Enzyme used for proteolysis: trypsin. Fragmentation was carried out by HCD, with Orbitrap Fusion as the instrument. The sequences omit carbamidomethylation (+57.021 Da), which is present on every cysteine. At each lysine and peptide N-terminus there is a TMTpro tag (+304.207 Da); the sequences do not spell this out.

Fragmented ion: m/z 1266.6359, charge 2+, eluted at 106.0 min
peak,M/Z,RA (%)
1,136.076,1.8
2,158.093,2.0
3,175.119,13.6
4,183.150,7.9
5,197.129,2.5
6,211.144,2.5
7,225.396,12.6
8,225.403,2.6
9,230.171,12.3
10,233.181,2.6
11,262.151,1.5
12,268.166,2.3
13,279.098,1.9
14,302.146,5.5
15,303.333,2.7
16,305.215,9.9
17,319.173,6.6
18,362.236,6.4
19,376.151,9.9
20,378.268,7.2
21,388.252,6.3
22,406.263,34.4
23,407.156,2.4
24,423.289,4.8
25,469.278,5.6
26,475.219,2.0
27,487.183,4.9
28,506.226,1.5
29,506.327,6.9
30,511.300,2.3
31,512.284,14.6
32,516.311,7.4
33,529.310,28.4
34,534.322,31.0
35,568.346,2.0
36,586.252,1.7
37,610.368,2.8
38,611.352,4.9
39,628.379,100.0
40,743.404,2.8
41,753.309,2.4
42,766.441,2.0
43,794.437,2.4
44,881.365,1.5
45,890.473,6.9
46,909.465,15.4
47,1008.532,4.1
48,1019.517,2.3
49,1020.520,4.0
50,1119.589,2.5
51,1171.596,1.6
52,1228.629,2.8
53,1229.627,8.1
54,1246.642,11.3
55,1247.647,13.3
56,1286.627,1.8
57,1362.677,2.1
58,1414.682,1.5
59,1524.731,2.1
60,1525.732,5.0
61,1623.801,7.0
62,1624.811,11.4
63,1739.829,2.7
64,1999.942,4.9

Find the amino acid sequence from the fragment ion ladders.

The precursor's neutral mass is 2531.257 Da, given m/z 1266.6359 and charge 2+.

y ladder as read from the C-terminus, with water plus a proton (19.018) as the base:
y1 175.119: +156.101 = R
y2 262.151: +87.032 = S
y3 319.173: +57.022 = G
y5 529.310: +210.137 = tentatively L/I + P, order unknown
y6 628.379: +99.069 = V
y7 743.404: +115.025 = D
y8 890.473: +147.069 = F
y9 1019.517: +129.044 = E
y11 1246.642: +227.125 = tentatively A + R, or L/I + N, or Q + V, order unknown
y13 1524.731: +278.089 = tentatively D + Y, or F + M, or M + M(+15.99), order unknown
y14 1623.801: +99.070 = V
Intact peptide (MH+) less the final y ion: 908.46 = an unresolved gap

Here is the b series, read from the N-terminus and starting from a proton (1.007):
b1 406.263: +405.256 = T with the terminal +304.21
b2 534.322: +128.059 = Q
b4 794.437: +260.115 = tentatively L/I + M(+15.99), or P + Y, order unknown
b5 909.465: +115.028 = D
b6 1008.532: +99.067 = V
b7 1171.596: +163.064 = Y
b8 1286.627: +115.031 = D
b9 1414.682: +128.055 = Q

Across the two ladders, b 1414.682 to the complement of y 1019.517: 99.07 = V

Combined: TQ[gap 260.115]DVYDQVEFDV[gap 210.137]GSR. These steps give only the mass of each gap.

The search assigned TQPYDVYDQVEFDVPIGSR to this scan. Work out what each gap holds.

PY weighs 260.116, for the gap of 260.115.
PI weighs 210.137, for the gap of 210.137.
The whole peptide comes to 2531.250 Da, against 2531.257 measured.

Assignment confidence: 99%
Labelled peaks: {"175.119": "y1", "262.151": "y2", "319.173": "y3", "529.310": "y5", "628.379": "y6", "743.404": "y7", "890.473": "y8", "1019.517": "y9", "1246.642": "y11", "1524.731": "y13", "1623.801": "y14", "406.263": "b1", "534.322": "b2", "794.437": "b4", "909.465": "b5", "1008.532": "b6", "1171.596": "b7", "1286.627": "b8", "1414.682": "b9", "158.093": "y1-17", "302.146": "y3-17", "511.300": "y5-18", "512.284": "y5-17", "610.368": "y6-18", "611.352": "y6-17", "1228.629": "y11-18", "1229.627": "y11-17", "516.311": "b2-18", "378.268": "a1", "506.327": "a2", "766.441": "a4", "183.150": "internal PI-28", "197.129": "internal VP", "211.144": "internal PI", "268.166": "internal PIG", "279.098": "internal YD", "376.151": "internal PYD", "407.156": "internal YDQ", "475.219": "internal PYDV", "506.226": "internal VYDQ", "753.309": "internal PYDVYD", "136.076": "imm. Y", "305.215": "tag ion", "1247.647": "y11+i", "1624.811": "y14+i"}